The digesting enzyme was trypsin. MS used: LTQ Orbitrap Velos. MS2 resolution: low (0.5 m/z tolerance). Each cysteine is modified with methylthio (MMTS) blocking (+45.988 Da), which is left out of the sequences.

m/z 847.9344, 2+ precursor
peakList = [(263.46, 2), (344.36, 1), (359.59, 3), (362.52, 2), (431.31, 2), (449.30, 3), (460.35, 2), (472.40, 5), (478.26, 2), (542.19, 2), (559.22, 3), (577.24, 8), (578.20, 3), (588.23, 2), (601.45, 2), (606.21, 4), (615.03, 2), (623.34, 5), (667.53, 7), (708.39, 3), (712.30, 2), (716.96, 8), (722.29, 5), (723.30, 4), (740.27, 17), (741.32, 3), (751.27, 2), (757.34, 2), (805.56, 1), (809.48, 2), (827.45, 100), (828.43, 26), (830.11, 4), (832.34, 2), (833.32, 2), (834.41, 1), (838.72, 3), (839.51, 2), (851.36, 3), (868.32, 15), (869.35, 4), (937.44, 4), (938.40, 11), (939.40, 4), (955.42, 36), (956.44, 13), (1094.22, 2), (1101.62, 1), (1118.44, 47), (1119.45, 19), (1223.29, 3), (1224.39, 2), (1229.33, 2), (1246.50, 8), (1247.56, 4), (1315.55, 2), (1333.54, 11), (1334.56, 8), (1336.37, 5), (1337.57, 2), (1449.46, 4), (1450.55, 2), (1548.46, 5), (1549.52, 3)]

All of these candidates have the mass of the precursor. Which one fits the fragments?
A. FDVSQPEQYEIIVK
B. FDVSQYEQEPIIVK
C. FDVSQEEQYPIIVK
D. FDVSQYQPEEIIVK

D (FDVSQYQPEEIIVK). Matched fragment ions of the b and y series: 18 for A, 20 for B, 16 for C and 23 for D.

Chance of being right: 0.99
Ions assigned: 827.45 [y7] | 1118.44 [y9] | 955.42 [y8] | 828.43 [y7 M+1] | 1119.45 [y9 M+1] | 740.27 [b6] | 868.32 [b7] | 956.44 [y8 M+1] | 938.40 [y8-NH3] | 1333.54 [y11] | 716.96 [y12++] | 577.24 [b5] | 1246.50 [y10] | 1334.56 [y11 M+1] | 722.29 [b6-H2O] | 1336.37 [b11] | 1548.46 [b13] | 472.40 [y4] | 939.40 [y8-NH3 M+1] | 869.35 [b7 M+1] | 1449.46 [b12] | 1247.56 [y10 M+1] | 559.22 [b5-H2O] | 741.32 [b6 M+1] | 838.72 [p-H2O++] | 449.30 [b4] | 1223.29 [b10] | 851.36 [b7-NH3] | 1549.52 [b13 M+1] | 578.20 [b5 M+1] | 1450.55 [b12 M+1] | 1337.57 [b11 M+1] | 601.45 [y5] | 1315.55 [y11-H2O] | 1224.39 [b10 M+1]